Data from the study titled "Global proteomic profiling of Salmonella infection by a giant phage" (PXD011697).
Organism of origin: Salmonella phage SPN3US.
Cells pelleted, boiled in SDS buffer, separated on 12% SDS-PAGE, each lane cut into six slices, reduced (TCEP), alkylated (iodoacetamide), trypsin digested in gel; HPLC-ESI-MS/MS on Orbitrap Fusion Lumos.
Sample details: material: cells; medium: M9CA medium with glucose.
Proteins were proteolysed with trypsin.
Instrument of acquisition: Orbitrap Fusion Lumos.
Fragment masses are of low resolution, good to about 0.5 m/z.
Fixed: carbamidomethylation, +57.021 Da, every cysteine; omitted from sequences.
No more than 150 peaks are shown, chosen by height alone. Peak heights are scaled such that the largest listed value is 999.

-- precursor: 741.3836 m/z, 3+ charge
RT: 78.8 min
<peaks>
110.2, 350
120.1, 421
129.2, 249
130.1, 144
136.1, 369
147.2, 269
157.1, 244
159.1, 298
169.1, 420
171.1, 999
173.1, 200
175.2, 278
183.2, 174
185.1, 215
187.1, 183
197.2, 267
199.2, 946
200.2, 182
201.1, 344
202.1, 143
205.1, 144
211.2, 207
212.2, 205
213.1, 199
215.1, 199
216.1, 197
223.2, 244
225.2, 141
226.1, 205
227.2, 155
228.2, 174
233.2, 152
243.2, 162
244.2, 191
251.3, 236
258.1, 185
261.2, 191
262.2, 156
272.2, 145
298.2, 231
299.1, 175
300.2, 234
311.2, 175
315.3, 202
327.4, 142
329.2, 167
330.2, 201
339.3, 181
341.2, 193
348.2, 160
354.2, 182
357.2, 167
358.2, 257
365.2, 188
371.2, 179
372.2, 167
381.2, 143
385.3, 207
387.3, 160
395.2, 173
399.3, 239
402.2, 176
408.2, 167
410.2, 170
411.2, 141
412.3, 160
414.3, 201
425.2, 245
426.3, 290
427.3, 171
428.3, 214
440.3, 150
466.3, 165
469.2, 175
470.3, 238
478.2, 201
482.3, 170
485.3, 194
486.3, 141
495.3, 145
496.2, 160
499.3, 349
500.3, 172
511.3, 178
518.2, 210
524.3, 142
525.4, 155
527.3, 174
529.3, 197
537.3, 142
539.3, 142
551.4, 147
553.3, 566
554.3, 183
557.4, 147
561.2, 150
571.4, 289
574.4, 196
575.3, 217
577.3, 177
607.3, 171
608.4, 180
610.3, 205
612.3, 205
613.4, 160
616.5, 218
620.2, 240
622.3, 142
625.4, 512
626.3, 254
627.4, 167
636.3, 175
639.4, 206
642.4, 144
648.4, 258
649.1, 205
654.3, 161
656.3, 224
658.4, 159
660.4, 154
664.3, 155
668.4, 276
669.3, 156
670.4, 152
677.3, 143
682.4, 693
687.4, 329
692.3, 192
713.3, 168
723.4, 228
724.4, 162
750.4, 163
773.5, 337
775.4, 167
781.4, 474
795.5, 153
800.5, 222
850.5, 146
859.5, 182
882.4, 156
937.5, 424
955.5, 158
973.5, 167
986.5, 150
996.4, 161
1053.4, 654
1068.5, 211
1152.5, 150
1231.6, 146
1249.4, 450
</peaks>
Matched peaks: y1 +K 147.2; y2 +W[+31.9898] 365.2; y3 +T 466.3; y4 +S 553.3; y5 +E 682.4; y6 +V 781.4; y7 +T 882.4; y8 +N 996.4; y9 +G 1053.4; y10 +V 1152.5; y11²⁺ +P 625.4; b2 +VV 199.2; b3 +V 298.2; b4 +T 399.3; b8 773.5; b10 +LS 973.5; y1-H2O 129.2; y2-NH3 348.2; b4-H2O 381.2; b6-H2O 551.4; b7-H2O 608.4; a2 171.1; y4 isotope 554.3
Proposed peptide: VVVTGLGM[+15.9949]LSPVGNTVESTW[+31.9898]K
P(correct): 90%
Precursor mass error: -0.5 ppm
Bonds covered: 15 of 20
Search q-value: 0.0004
Neutral mass: 2221.129 Da
Order not fixed by the main ion series: G5-M8, L9-S10